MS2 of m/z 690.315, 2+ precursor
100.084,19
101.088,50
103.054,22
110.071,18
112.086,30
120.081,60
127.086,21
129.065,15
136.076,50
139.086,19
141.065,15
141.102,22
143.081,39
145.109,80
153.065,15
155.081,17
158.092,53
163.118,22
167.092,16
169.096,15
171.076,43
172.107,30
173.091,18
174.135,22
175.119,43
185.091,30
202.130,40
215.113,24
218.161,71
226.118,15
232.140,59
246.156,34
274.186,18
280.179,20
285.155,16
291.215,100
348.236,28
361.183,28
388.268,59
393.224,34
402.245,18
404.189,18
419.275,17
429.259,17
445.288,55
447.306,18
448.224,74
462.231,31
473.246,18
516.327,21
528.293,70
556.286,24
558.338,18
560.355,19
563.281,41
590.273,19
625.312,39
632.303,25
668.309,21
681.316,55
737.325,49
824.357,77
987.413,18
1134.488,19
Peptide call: (itraq4)-TFYSC(pam)TTEGR, 0.90
PTMs: an iTRAQ 4-plex tag on the N-terminus and propionamide on C5; Calculated mass: 1378.6309 Da; Matched intensity: 47%; Cleavages seen: 9 of 9; Protein: Fibronectin (FN1, P02751); Location: 370-379; Taxon: Homo sapiens; Precursor neutral mass: 1378.615 Da
Fragment ions: {"112.086": "immonium R-NH3", "120.081": "immonium F", "136.076": "immonium Y", "145.109": "whole tag", "158.092": "y1-NH3", "175.119": "y1", "215.113": "y2-NH3", "218.161": "a1", "232.140": "y2", "246.156": "b1", "361.183": "y3", "393.224": "b2", "462.231": "y4", "528.293": "a3", "556.286": "b3", "563.281": "y5", "625.312": "b4-H2O", "681.316": "parent-H2O++", "737.325": "y6", "824.357": "y7", "987.413": "y8", "1134.488": "y9"}

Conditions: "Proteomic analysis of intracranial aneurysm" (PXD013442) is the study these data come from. Sample species: Homo sapiens. Recorded for this sample: material: brain vessel tissue; groups in itraq mix: control and three intracranial aneurysm subgroups (pooled). The protein sample was treated with trypsin for digestion. The mass spectrometer used was LTQ Orbitrap, with HCD as the fragmentation method.